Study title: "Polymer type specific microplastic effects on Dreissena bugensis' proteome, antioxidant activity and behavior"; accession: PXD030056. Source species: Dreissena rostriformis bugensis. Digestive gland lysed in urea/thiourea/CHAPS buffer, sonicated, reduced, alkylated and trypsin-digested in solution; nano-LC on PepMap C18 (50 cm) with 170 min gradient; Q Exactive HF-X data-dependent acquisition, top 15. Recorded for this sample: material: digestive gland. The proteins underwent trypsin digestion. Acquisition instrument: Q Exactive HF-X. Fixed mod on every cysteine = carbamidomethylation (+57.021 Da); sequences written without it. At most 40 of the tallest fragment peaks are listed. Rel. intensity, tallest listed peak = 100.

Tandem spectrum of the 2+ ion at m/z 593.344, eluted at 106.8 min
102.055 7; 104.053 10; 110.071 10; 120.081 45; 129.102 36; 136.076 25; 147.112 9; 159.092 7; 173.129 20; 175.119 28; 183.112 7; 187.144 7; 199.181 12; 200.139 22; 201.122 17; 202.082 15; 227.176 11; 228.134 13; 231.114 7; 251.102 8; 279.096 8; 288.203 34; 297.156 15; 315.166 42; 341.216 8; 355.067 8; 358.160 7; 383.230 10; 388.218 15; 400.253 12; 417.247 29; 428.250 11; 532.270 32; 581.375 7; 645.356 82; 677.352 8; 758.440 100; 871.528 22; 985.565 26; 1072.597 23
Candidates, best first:
1) LSNLLIDEIR (confidence 99%)
Neutral mass: 1184.673 Da
Interpreted peaks: 758.44 y6, 645.36 y5, 315.17 b3, 288.20 y2, 532.27 y4, 417.25 y3, 175.12 y1, 985.57 y8, 1072.60 y9, 871.53 y7, 200.14 internal NL-28, 173.13 a2, 201.12 b2, 297.16 b3-18, 202.08 internal SN, 228.13 internal NL, 400.25 a4, 199.18 internal LL-28, 227.18 internal LL, 428.25 b4, 341.22 internal NLL, 358.16 internal IDE, 102.06 imm E, 183.11 b2-18